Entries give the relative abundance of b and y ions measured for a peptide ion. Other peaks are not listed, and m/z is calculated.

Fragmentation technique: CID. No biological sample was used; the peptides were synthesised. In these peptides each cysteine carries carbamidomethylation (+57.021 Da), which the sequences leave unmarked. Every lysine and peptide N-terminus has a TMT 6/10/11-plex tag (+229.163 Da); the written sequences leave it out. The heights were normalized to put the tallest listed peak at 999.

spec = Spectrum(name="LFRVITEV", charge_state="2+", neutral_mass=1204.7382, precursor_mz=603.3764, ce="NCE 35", ions={
    247.129: (20, "y2"),
    343.254: (509, "b1"),
    348.177: (30, "y3"),
    358.719: (60, "y6^2"),
    373.250: (60, "b4^2"),
    429.792: (190, "b5^2"),
    461.261: (20, "y4"),
    480.316: (140, "b6^2"),
    490.323: (569, "b2"),
    544.837: (999, "b7^2"),
    560.329: (20, "y5"),
    646.424: (50, "b3"),
    716.430: (30, "y6"),
    745.492: (50, "b4"),
    858.576: (70, "b5"),
    863.499: (200, "y7"),
    959.624: (50, "b6"),
    1088.667: (30, "b7")
})

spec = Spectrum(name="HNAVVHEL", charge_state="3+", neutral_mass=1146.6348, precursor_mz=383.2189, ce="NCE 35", ions={
    132.102: (20, "y1"),
    184.118: (40, "b1^2"),
    241.140: (679, "b2^2"),
    249.140: (10, "y4^2"),
    261.145: (30, "y2"),
    276.658: (999, "b3^2"),
    298.674: (30, "y5^2"),
    326.192: (200, "b4^2"),
    334.192: (130, "y6^2"),
    367.229: (370, "b1"),
    391.214: (40, "y7^2"),
    398.203: (70, "y3"),
    444.256: (659, "b6^2"),
    481.272: (90, "b2"),
    497.272: (529, "y4"),
    508.777: (260, "b7^2"),
    552.309: (100, "b3"),
    596.340: (450, "y5"),
    651.378: (50, "b4"),
    667.377: (70, "y6"),
    750.446: (140, "b5")
})

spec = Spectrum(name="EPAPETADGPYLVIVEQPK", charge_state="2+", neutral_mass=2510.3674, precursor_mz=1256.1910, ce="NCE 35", ions={
    359.213: (40, "b1"),
    376.276: (50, "y1"),
    456.266: (40, "b2"),
    473.328: (460, "y2"),
    527.303: (160, "b3"),
    601.387: (120, "y3"),
    624.355: (10, "b4"),
    730.430: (170, "y4"),
    753.398: (100, "b5"),
    829.498: (200, "y5"),
    854.446: (60, "b6"),
    925.483: (100, "b7"),
    942.582: (250, "y6"),
    944.517: (30, "y15^2"),
    993.043: (70, "y16^2"),
    1040.510: (999, "b8"),
    1041.651: (659, "y7"),
    1077.088: (230, "y18^2"),
    1097.531: (70, "b9"),
    1154.735: (60, "y8"),
    1194.584: (20, "b10"),
    1317.798: (20, "y9"),
    1357.647: (50, "b11"),
    1414.851: (70, "y10"),
    1470.731: (120, "b12"),
    1471.872: (859, "y11"),
    1569.800: (160, "b13"),
    1586.899: (100, "y12"),
    1657.936: (50, "y13"),
    1682.884: (140, "b14"),
    1758.984: (70, "y14"),
    1781.952: (130, "b15"),
    1910.995: (130, "b16"),
    1985.079: (100, "y16")
})